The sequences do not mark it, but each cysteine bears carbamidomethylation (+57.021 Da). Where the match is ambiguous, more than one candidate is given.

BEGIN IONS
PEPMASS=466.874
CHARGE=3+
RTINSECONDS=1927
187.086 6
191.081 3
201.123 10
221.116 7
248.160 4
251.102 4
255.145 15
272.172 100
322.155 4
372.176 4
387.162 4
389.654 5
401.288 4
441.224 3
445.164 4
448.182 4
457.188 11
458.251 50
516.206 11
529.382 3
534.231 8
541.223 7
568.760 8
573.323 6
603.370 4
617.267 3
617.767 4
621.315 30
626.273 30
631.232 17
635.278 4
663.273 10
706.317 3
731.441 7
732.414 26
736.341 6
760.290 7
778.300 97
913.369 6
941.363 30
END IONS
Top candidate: FDRDEDYWPR (prob. 99%)
Elemental formula: C63H83N17O20
Calculated monoisotopic mass: 1397.6000 Da
Intensity explained: 77%
Precursor neutral mass: 1397.600 Da
Fragment annotation:
y2+	272.172
y3+	458.251
y4+	621.315
y5+	736.341
y8++	568.760
y9++	626.273
b4+	534.231
b5+	663.273
b6+	778.300
b6++	389.654
b7+	941.363
y2-NH3+	255.145
y3-NH3+	441.224
y3-NH3++	221.116
y9-H2O++	617.267
b6-H2O+	760.290
a5+	635.278
a7+	913.369
int(DRD)	387.162
int(DRDE)	516.206
y9-H2O++ isotope	617.767

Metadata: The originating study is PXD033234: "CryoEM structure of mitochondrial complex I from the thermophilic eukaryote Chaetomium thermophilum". Source species: Thermochaetoides thermophila. The sample: material: purified mitochondrial complex I. Digest: trypsin. Peptides were fragmented with HCD and the spectra were recorded on Orbitrap Fusion Lumos.